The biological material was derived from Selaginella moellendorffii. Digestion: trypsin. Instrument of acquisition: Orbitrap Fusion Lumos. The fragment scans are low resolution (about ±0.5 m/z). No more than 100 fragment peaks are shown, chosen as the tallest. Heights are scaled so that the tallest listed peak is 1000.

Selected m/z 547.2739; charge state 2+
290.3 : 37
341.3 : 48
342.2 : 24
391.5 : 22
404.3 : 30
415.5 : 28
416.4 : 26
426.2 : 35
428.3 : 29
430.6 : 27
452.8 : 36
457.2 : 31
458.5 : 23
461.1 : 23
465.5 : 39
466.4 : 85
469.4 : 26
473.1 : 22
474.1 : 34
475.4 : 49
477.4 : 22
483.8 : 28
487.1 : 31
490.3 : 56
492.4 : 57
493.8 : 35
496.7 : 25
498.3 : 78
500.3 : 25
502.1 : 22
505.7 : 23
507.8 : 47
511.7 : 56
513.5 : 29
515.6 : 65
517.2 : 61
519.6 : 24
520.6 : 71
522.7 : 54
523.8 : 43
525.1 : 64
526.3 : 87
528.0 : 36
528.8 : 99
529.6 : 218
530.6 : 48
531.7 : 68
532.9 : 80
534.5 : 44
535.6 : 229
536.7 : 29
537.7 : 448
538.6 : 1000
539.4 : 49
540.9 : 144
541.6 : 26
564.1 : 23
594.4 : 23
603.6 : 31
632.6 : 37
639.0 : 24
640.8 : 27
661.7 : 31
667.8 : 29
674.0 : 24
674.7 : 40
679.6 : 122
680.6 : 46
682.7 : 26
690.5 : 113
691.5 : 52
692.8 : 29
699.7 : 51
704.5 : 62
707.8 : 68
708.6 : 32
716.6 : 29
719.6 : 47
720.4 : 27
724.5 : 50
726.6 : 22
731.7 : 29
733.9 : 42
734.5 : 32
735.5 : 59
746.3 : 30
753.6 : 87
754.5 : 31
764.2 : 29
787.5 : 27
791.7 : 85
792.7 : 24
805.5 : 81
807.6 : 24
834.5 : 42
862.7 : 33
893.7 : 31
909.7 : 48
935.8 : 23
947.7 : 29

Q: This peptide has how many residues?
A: Number of residues: 11.

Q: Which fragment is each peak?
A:
b5 404.3
y9-H2O^2+ 466.4
precursor-H2O^2+ 538.6
y6 690.5
y7 791.7
y7 iso1 792.7
b9 834.5
y8 862.7

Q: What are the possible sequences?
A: {"SGSATSIDDLK": "98%"}

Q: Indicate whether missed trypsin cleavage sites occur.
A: No missed cleavages.

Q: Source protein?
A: CASTOR/POLLUX/SYM8 ion channel conserved domain-containing protein (SELMODRAFT_155112, D8SGE5), residues 179 to 189.